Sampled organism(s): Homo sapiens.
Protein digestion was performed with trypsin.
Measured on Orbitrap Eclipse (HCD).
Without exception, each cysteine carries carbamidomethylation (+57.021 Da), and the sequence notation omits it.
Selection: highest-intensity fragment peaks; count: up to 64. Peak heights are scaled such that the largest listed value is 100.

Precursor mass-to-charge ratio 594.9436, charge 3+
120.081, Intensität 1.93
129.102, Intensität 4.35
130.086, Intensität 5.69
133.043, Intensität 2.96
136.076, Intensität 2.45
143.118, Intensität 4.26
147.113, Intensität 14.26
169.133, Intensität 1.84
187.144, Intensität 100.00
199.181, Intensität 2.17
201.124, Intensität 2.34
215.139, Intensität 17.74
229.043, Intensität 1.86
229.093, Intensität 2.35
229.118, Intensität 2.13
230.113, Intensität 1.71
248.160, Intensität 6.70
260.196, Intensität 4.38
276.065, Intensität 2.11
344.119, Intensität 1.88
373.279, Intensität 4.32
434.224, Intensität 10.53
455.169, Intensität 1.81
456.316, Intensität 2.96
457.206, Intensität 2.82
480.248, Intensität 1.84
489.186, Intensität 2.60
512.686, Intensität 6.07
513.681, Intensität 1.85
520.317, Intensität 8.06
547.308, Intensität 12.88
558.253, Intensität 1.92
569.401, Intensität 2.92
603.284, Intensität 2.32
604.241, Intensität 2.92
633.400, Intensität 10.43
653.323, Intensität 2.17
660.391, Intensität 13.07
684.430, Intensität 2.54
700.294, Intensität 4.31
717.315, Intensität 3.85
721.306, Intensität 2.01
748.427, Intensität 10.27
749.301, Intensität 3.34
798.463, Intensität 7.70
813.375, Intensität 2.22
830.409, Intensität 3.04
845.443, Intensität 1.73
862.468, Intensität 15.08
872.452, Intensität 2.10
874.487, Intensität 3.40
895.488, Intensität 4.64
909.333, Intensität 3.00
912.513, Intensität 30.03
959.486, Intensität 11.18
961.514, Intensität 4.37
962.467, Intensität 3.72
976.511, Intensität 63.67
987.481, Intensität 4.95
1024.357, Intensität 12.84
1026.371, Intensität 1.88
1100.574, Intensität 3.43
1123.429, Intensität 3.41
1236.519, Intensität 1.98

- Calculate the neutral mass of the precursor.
  1781.809 Da. Working: subtract the proton mass 1.00728 from the m/z, then multiply by 3.

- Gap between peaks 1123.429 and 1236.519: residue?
  The spacing of 113.090 matches leucine or isoleucine (L/I), whose residue mass is 113.084.

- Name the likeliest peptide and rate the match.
  N[Deamidated]GCRPYCDVLIGETK, 0.98

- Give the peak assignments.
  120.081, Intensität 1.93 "?"
129.102, Intensität 4.35 "y1-H2O"
130.086, Intensität 5.69 "y1-NH3"
133.043, Intensität 2.96 "imm. C(cam)"
136.076, Intensität 2.45 "imm. Y"
143.118, Intensität 4.26 "?"
147.113, Intensität 14.26 "y1"
169.133, Intensität 1.84 "?"
187.144, Intensität 100.00 "?"
199.181, Intensität 2.17 "?"
201.124, Intensität 2.34 "?"
215.139, Intensität 17.74 "?"
229.043, Intensität 1.86 "?"
229.093, Intensität 2.35 "?"
229.118, Intensität 2.13 "?"
230.113, Intensität 1.71 "?"
248.160, Intensität 6.70 "y2"
260.196, Intensität 4.38 "?"
276.065, Intensität 2.11 "?"
344.119, Intensität 1.88 "?"
373.279, Intensität 4.32 "?"
434.224, Intensität 10.53 "y4"
455.169, Intensität 1.81 "b7^2"
456.316, Intensität 2.96 "?"
457.206, Intensität 2.82 "?"
480.248, Intensität 1.84 "?"
489.186, Intensität 2.60 "b4"
512.686, Intensität 6.07 "b8^2"
513.681, Intensität 1.85 "?"
520.317, Intensität 8.06 "?"
547.308, Intensität 12.88 "y5"
558.253, Intensität 1.92 "?"
569.401, Intensität 2.92 "?"
603.284, Intensität 2.32 "?"
604.241, Intensität 2.92 "?"
633.400, Intensität 10.43 "?"
653.323, Intensität 2.17 "?"
660.391, Intensität 13.07 "y6"
684.430, Intensität 2.54 "?"
700.294, Intensität 4.31 "?"
717.315, Intensität 3.85 "?"
721.306, Intensität 2.01 "a6"
748.427, Intensität 10.27 "?"
749.301, Intensität 3.34 "b6"
798.463, Intensität 7.70 "?"
813.375, Intensität 2.22 "?"
830.409, Intensität 3.04 "?"
845.443, Intensität 1.73 "?"
862.468, Intensität 15.08 "?"
872.452, Intensität 2.10 "?"
874.487, Intensität 3.40 "y8"
895.488, Intensität 4.64 "?"
909.333, Intensität 3.00 "b7"
912.513, Intensität 30.03 "?"
959.486, Intensität 11.18 "?"
961.514, Intensität 4.37 "?"
962.467, Intensität 3.72 "?"
976.511, Intensität 63.67 "?"
987.481, Intensität 4.95 "?"
1024.357, Intensität 12.84 "b8"
1026.371, Intensität 1.88 "?"
1100.574, Intensität 3.43 "?"
1123.429, Intensität 3.41 "b9"
1236.519, Intensität 1.98 "b10"

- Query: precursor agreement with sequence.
  That is an error of +0.7 ppm, since the calculated m/z is 594.9432.